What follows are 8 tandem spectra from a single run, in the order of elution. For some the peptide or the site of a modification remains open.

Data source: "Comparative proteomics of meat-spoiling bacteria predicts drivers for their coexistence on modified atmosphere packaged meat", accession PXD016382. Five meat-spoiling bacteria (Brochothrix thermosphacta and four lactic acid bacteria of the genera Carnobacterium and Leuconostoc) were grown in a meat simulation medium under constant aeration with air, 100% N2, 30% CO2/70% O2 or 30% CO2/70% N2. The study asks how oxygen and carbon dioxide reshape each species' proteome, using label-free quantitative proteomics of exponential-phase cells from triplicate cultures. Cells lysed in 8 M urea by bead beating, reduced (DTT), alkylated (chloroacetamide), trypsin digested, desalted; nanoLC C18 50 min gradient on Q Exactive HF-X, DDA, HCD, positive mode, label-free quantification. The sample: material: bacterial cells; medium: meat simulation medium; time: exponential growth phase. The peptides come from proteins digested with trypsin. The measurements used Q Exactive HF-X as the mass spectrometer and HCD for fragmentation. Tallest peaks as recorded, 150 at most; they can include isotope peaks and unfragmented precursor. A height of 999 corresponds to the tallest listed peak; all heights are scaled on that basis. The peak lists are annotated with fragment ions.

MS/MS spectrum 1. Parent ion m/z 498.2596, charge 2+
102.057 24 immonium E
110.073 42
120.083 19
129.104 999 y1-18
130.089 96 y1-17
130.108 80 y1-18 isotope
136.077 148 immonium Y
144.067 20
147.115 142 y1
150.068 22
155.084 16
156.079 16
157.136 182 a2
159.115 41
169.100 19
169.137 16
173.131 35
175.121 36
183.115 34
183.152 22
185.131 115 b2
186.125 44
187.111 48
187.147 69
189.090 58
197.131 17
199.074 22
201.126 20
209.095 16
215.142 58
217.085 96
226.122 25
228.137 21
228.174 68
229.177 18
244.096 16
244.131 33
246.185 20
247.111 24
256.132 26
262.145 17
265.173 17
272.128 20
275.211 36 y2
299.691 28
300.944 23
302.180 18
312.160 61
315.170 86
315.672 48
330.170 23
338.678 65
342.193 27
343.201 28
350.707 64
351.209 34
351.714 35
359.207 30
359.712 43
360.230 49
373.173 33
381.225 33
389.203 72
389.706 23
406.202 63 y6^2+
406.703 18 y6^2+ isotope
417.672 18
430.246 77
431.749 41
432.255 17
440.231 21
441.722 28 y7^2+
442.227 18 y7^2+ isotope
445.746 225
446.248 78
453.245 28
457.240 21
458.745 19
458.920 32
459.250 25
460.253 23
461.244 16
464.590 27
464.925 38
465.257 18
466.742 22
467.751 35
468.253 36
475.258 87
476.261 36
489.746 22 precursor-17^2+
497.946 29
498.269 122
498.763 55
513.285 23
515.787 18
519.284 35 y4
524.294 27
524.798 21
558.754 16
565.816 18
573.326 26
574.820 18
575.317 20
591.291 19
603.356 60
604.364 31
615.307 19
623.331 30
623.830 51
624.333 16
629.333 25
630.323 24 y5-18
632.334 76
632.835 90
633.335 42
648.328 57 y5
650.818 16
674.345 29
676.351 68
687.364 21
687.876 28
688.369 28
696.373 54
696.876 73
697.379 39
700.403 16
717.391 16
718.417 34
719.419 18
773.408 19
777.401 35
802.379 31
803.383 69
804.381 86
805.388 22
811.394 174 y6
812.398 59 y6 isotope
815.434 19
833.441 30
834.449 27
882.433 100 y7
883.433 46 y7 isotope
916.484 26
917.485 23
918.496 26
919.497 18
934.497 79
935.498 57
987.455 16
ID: LAYEDEKK (near certain, 99%)
Neutral mass: 994.505 Da | Termini: one end was not made by the enzyme

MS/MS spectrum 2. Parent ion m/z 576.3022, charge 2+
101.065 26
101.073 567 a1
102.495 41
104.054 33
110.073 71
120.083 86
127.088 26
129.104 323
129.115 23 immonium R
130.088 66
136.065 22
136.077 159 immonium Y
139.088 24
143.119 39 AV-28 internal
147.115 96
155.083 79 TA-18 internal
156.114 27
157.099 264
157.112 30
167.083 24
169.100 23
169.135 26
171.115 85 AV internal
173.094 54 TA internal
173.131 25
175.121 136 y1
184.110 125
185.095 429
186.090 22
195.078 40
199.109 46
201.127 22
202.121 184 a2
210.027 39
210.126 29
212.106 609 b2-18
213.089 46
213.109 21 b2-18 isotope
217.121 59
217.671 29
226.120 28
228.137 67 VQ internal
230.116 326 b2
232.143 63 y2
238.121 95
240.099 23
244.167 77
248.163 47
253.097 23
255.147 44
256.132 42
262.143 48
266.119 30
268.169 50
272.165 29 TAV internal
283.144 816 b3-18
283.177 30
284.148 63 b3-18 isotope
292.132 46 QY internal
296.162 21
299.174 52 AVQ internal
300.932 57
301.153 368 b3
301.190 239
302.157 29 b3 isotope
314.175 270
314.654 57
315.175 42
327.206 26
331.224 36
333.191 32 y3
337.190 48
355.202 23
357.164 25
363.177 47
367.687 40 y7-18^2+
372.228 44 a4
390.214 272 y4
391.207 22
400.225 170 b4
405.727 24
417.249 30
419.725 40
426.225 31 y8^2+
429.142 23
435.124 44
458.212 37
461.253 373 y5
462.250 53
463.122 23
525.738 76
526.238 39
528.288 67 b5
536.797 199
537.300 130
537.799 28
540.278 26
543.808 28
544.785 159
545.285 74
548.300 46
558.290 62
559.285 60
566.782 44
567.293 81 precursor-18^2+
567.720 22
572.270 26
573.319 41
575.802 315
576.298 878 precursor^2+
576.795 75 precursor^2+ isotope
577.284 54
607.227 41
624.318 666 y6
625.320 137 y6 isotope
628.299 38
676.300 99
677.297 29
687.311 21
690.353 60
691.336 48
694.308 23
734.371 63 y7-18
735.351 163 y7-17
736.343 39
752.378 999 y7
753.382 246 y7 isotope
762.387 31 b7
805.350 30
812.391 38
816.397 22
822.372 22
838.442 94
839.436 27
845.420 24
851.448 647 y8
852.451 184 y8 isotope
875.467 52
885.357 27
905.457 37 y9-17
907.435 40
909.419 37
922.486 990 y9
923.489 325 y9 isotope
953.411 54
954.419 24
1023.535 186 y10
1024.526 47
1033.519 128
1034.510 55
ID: (cam)-ATAVQYAGTGR (very likely, 90%)
Neutral mass: 1150.590 Da

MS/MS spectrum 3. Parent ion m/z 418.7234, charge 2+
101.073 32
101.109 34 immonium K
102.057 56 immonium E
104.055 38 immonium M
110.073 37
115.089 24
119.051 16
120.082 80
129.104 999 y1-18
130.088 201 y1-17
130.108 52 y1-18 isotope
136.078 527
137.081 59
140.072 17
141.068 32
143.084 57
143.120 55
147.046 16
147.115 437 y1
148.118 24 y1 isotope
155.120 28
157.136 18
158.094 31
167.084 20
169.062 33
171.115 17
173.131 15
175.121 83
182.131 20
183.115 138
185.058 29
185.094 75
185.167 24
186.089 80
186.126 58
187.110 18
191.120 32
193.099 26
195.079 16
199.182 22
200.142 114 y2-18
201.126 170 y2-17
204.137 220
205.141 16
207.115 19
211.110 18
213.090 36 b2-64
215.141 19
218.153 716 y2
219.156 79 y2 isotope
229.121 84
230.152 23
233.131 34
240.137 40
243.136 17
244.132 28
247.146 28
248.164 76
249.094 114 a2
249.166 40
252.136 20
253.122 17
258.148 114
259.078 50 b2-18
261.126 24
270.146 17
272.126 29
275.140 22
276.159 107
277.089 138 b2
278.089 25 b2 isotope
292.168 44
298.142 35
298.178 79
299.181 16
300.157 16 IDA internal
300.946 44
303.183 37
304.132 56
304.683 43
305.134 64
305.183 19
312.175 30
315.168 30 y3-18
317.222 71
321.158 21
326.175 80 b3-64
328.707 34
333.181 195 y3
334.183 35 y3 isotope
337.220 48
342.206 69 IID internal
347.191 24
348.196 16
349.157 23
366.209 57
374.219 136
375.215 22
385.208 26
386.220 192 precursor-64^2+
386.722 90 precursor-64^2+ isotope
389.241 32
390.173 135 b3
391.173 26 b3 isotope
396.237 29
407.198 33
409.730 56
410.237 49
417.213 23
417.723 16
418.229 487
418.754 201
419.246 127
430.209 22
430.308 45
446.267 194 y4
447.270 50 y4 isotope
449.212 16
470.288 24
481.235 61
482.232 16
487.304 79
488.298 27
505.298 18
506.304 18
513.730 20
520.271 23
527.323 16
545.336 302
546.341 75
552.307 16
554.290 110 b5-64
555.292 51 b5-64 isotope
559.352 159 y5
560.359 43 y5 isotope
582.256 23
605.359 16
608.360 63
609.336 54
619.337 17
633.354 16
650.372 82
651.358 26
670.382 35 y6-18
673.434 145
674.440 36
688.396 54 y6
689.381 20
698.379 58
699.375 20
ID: M(ox)EIIDAK with an M+1 precursor (near certain, 99%)
Neutral mass: 835.432 Da (M+1 peak)

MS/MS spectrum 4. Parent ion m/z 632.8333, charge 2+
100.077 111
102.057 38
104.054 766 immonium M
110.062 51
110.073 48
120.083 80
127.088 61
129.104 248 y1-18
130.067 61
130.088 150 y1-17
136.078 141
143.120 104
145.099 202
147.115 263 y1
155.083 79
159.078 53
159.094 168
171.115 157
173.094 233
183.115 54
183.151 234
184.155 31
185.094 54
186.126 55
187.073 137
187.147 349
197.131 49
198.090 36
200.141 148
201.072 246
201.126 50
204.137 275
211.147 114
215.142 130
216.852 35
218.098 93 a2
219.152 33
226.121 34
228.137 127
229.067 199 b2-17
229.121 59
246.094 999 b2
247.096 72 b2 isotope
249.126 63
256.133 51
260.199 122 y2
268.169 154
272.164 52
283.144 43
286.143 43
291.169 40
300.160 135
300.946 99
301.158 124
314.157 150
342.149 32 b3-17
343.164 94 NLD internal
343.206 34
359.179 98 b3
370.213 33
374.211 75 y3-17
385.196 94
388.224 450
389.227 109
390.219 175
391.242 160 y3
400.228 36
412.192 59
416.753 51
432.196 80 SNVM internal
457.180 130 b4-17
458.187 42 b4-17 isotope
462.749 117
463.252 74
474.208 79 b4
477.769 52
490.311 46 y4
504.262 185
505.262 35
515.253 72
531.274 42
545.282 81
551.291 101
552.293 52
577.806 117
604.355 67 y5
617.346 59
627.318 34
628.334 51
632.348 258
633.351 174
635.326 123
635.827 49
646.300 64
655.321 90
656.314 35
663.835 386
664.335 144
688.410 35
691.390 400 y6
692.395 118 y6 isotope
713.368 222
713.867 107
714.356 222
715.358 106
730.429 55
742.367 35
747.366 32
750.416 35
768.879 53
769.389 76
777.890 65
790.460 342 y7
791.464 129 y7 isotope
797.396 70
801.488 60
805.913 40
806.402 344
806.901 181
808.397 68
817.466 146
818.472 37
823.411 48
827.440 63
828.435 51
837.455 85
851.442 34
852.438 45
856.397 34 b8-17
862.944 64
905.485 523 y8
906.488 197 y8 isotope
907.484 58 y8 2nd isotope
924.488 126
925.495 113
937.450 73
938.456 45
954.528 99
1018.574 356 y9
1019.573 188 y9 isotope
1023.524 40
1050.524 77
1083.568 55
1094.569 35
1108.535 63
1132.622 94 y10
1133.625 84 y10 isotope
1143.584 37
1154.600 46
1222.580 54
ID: MNLDVSNVMIK with an M+1 precursor (near certain, 99%)
Neutral mass: 1263.652 Da (M+1 peak)

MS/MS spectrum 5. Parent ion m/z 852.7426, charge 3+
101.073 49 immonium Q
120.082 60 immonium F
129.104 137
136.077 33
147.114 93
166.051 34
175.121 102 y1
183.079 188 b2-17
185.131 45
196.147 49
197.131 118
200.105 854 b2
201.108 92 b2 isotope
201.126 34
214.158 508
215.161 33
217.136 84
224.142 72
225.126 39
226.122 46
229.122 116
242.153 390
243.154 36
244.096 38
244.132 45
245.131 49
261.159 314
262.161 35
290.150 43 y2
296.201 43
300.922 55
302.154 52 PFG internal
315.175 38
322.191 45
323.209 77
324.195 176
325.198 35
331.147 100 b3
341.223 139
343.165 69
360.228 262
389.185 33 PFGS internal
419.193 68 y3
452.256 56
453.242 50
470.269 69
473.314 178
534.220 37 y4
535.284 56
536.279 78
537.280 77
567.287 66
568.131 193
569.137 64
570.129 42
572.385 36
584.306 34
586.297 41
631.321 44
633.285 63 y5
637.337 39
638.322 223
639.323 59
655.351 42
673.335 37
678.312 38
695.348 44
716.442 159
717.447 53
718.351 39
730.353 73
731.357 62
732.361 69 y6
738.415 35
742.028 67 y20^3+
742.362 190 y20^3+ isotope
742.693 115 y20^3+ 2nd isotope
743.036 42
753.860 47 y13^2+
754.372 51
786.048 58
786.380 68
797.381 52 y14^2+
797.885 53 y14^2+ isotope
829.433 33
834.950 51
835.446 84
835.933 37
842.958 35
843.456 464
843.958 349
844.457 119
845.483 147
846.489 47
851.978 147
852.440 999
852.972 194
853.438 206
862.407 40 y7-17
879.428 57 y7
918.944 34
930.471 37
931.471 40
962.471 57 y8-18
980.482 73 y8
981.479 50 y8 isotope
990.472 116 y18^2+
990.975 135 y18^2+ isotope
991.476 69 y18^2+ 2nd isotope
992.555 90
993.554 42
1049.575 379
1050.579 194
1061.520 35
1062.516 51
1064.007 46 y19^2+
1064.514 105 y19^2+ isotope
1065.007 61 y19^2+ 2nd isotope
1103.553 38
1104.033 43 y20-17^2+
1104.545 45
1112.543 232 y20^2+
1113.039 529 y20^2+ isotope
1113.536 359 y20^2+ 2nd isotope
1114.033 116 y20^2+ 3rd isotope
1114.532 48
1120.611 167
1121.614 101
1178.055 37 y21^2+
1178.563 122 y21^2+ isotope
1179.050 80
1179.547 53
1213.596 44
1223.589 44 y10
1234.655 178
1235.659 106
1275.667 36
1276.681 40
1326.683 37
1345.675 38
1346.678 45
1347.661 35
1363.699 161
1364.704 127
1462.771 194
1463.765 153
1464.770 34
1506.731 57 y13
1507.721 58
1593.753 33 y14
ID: AQMPFGSIESPADDKTFVVDEDR with an M+2 precursor (near certain, 99%)
Neutral mass: 2555.206 Da (M+2 peak)

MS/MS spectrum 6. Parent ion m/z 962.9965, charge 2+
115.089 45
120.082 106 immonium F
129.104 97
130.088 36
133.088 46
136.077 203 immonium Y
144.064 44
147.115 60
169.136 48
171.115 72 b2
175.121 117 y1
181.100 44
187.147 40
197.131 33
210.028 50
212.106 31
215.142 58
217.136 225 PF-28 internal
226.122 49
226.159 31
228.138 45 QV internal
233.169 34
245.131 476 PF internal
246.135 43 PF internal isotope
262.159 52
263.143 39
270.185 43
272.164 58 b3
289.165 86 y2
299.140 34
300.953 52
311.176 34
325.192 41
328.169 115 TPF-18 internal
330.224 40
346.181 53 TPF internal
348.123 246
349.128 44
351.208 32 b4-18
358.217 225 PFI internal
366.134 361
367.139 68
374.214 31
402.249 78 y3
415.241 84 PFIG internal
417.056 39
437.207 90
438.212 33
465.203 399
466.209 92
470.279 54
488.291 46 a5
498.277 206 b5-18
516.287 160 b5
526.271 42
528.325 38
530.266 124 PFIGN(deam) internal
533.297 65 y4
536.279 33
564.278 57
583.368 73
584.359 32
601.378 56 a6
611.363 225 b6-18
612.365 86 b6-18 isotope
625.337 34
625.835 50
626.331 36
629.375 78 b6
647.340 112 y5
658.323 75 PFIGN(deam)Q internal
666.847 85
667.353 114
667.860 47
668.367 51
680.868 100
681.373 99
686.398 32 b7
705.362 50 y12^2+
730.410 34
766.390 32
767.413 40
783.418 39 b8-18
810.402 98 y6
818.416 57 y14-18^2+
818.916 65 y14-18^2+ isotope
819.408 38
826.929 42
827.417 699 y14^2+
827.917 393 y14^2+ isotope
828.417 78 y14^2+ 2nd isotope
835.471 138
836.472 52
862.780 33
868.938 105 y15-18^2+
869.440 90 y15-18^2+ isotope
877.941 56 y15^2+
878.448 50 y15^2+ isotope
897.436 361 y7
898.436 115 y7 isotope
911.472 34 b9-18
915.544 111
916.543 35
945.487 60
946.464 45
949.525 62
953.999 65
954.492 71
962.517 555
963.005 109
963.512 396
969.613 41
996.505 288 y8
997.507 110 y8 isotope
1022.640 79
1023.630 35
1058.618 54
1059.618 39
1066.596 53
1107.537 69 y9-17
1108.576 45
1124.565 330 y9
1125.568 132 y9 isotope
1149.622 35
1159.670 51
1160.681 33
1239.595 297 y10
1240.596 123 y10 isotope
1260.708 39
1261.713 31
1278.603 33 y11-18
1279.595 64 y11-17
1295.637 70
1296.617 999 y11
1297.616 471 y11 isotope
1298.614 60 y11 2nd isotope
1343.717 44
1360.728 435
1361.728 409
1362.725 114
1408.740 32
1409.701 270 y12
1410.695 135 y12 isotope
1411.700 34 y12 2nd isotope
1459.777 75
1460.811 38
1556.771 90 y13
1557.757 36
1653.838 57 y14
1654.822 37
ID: LGTPFIGN(deam)QVSYNMLNR (near certain, 99%)
Neutral mass: 1923.978 Da

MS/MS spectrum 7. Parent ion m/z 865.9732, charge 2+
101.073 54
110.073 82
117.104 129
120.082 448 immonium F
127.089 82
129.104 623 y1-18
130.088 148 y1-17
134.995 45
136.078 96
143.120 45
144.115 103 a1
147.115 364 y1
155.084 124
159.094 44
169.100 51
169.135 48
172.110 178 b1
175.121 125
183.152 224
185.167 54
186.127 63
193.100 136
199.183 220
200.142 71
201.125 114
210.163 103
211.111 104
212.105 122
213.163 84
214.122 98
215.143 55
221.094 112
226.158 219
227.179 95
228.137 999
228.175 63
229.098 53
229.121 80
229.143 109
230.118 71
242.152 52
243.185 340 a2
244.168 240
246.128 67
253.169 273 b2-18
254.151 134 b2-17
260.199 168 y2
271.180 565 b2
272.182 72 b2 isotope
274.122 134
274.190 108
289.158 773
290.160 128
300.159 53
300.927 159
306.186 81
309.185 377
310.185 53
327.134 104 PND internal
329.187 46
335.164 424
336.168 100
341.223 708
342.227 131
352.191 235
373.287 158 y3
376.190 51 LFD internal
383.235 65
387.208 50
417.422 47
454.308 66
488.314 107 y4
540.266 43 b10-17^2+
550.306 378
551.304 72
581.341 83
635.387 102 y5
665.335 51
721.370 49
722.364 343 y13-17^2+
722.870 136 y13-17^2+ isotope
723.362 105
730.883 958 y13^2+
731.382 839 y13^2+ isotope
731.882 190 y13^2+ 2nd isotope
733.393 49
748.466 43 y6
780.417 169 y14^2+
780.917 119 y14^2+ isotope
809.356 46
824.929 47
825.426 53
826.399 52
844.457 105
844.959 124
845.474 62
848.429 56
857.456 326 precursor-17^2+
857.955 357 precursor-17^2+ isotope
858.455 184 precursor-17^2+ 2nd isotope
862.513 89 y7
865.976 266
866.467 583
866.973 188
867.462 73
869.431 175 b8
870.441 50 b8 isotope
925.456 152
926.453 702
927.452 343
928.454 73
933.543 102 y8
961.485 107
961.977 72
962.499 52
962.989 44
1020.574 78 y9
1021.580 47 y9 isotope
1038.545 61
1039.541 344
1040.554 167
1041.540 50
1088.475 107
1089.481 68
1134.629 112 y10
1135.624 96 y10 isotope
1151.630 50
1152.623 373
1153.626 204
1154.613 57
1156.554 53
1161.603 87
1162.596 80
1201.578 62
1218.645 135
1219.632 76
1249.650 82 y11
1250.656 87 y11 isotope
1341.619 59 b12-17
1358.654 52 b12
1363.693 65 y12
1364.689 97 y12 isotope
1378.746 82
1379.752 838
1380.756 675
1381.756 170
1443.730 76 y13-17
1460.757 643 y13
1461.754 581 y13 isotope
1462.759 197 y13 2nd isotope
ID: (carb)-KVPNDNSANLFDLIK (very likely, 90%)
Neutral mass: 1729.932 Da

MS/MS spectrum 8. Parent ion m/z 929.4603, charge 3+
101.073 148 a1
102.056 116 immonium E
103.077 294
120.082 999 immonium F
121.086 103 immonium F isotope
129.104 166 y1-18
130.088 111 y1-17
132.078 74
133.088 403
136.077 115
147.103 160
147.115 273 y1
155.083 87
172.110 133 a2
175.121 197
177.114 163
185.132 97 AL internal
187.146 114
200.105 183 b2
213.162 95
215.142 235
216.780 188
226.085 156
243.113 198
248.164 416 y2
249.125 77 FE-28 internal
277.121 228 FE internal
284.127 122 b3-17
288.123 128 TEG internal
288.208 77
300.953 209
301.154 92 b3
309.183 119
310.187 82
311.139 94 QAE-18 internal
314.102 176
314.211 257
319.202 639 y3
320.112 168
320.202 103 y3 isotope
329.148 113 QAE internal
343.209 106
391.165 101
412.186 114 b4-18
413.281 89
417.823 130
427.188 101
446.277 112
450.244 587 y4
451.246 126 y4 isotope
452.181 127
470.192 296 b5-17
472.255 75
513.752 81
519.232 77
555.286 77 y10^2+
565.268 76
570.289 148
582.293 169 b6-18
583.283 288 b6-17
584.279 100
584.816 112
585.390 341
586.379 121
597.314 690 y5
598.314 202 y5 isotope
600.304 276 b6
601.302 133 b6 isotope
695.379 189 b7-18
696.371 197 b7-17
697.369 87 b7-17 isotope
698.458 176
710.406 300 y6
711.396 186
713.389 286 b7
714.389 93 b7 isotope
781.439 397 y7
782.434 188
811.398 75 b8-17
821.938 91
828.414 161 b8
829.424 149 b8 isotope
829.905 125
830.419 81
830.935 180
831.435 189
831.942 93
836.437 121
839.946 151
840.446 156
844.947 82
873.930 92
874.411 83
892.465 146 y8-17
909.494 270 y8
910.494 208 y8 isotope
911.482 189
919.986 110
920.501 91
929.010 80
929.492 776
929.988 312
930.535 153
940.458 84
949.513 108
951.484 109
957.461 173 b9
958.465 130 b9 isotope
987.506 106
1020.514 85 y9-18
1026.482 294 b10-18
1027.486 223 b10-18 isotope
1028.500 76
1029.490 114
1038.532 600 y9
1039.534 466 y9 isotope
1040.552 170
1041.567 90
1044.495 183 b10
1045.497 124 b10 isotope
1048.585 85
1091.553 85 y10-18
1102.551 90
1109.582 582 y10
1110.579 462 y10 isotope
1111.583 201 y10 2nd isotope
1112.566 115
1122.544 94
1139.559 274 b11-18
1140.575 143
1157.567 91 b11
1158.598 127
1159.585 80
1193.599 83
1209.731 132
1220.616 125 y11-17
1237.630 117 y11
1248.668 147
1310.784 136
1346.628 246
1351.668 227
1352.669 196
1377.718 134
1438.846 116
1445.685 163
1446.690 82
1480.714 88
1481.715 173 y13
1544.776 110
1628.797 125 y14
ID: QATEGLIDESLFEN(deam)QAEQALFMATK with an M+1 precursor (likely, 75%) or QATEGLIDESLFENQAEQALFMATK with an M+2 precursor (long shot, 10%)
Deamidation and a 13C precursor both add about 1 Da.
Neutral mass: 2785.359 Da (M+1 peak)